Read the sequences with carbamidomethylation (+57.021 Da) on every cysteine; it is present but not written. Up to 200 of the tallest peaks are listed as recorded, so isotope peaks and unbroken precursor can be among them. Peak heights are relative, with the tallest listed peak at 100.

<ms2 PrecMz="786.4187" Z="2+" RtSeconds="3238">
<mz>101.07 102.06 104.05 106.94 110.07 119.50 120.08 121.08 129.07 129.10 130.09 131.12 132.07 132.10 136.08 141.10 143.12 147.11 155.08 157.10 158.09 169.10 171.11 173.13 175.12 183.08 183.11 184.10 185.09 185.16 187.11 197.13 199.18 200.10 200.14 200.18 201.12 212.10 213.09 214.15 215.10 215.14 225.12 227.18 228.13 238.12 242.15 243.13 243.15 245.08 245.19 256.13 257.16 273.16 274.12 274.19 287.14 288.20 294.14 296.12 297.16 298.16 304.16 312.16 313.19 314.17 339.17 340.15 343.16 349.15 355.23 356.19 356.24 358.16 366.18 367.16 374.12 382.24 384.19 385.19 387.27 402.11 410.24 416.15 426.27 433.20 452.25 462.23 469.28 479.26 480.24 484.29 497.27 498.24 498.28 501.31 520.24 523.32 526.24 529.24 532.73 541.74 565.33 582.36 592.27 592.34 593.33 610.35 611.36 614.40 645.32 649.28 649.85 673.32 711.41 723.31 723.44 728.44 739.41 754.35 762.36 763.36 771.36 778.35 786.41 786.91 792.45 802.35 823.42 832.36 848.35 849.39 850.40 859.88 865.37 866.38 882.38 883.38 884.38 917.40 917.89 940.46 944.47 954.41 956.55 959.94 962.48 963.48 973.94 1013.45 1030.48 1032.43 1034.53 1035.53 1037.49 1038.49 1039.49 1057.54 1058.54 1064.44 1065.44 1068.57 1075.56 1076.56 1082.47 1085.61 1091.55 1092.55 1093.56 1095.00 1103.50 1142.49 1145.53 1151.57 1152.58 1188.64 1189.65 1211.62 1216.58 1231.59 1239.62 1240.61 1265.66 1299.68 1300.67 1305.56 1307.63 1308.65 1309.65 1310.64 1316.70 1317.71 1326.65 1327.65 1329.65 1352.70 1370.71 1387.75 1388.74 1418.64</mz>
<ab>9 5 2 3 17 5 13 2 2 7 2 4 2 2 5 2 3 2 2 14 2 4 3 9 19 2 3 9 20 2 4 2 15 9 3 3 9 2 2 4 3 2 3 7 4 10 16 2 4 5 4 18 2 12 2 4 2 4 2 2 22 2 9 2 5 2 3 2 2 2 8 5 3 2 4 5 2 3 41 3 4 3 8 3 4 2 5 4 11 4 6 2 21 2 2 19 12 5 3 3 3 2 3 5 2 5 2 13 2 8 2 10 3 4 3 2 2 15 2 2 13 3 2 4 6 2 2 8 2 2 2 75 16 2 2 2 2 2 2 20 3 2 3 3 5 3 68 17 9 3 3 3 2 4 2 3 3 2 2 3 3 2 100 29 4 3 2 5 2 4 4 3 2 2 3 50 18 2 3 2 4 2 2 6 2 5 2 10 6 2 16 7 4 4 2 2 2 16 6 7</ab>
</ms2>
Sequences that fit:
1. SPAQILISLESEER - confident, 99%
Elemental formula: C67H114N18O25 | Monoisotopic mass: 1570.8203 Da | Matched intensity: 66% | Bonds covered: 12 of 13 | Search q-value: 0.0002 | Protein match: Dystrophin (DMD, P11532) | Position in protein: 3490-3503 | Protein's organism: Homo sapiens | Neutral mass: 1570.823 Da | Residues the ladder does not order: S1-P2
Labelled peaks: 175.12 -> y1, 304.16 -> y2, 433.20 -> y3, 520.24 -> y4, 649.28 -> y5, 762.36 -> y6, 849.39 -> y7, 962.48 -> y8, 1075.56 -> y9, 1188.64 -> y10, 1316.70 -> y11, 1387.75 -> y12, 185.09 -> b2, 256.13 -> b3, 384.19 -> b4, 497.27 -> b5, 610.35 -> b6, 723.44 -> b7, 158.09 -> y1-NH3, 287.14 -> y2-NH3, 832.36 -> y7-NH3, 944.47 -> y8-H2O, 1057.54 -> y9-H2O, 1299.68 -> y11-NH3, 649.85 -> y11-H2O(2+), 1370.71 -> y12-NH3, 238.12 -> b3-H2O, 366.18 -> b4-H2O, 367.16 -> b4-NH3, 479.26 -> b5-H2O, 480.24 -> b5-NH3, 592.34 -> b6-H2O, 593.33 -> b6-NH3, 157.10 -> a2, 228.13 -> a3, 356.19 -> a4, 469.28 -> a5, 582.36 -> a6, 786.41 -> parent(2+), 141.10 -> PA-CO internal, 169.10 -> PA internal, 173.13 -> IS-CO internal, 183.11 -> IS-H2O internal, 199.18 -> IL-CO internal, 200.10 -> AQ internal, 201.12 -> IS internal, 214.15 -> QI-CO internal, 215.14 -> LE-CO internal, 225.12 -> LE-H2O internal, 227.18 -> IL internal, 242.15 -> QI internal, 243.13 -> LE internal, 297.16 -> PAQ internal, 313.19 -> AQI internal, 355.23 -> QIL internal, 410.24 -> PAQI internal, 426.27 -> AQIL internal, 523.32 -> PAQIL internal, 101.07 -> Imm-Q, 102.06 -> Imm-E, 200.18 -> IL-CO internal 13C, 243.15 -> QI internal 13C, 298.16 -> PAQ internal 13C, 356.24 -> QIL internal 13C, 385.19 -> b4 13C, 498.28 -> b5 13C, 611.36 -> b6 13C, 763.36 -> y6 13C, 786.91 -> parent(2+) 13C, 850.40 -> y7 13C, 963.48 -> y8 13C, 1058.54 -> y9-H2O 13C, 1076.56 -> y9 13C, 1189.65 -> y10 13C, 1317.71 -> y11 13C, 1388.74 -> y12 13C

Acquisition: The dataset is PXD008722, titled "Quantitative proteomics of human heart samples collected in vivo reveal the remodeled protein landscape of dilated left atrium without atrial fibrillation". Organism: Homo sapiens. Enzyme: trypsin. The mass spectrometer used was Q Exactive, with HCD as the fragmentation method.